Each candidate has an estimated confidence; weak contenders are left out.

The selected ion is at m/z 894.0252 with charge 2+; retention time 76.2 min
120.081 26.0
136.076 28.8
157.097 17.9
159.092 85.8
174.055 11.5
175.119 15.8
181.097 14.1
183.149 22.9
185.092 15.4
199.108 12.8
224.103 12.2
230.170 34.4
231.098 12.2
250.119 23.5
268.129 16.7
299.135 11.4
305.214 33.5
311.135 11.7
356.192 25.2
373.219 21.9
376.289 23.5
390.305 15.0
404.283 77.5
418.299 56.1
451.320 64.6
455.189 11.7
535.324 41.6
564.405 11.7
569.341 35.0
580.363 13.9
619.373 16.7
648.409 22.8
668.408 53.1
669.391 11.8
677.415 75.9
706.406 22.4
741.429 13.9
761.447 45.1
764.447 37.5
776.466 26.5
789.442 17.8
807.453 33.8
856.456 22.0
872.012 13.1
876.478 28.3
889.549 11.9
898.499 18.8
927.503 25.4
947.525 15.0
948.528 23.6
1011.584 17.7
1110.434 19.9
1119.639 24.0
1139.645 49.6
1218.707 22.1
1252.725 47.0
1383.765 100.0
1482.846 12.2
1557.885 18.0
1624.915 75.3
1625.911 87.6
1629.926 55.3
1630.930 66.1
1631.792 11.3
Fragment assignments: y1 = 175.119, whole tag = 305.214, y3-NH3 = 356.192, y3 = 373.219, a1 = 376.289, b1 = 404.283, b2 = 535.324, y5 = 569.341, b3 = 648.409, y6 = 668.408, b5 = 776.466, b6 = 889.549, y8 = 898.499, y9 = 1011.584, b8 = 1119.639, y11 = 1139.645, b9 = 1218.707, y12 = 1252.725, y13 = 1383.765
Matches:
* (tmtpro)-VMLGALTEVPVPTR	almost certain, 99%
Precursor error: +0.6 ppm
Cleavages seen: 9 of 13
From protein: Electrogenic sodium bicarbonate cotransporter 1 (Slc4a4, O88343)
Location: 309-322
Taxon: Mus musculus
Measured neutral mass: 1786.036 Da
Termini: one end was not made by the enzyme
Order not shown by the fragments: G4-A5, T7-E8, P10-V11, P12-T13

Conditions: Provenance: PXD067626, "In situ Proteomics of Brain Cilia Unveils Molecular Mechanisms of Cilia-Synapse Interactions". The sample originates from Mus musculus. Recorded for this sample: extract: streptavidin-enriched biotinylated proteins; fraction: fraction 9. For digestion, trypsin was used. Fragmentation | HCD.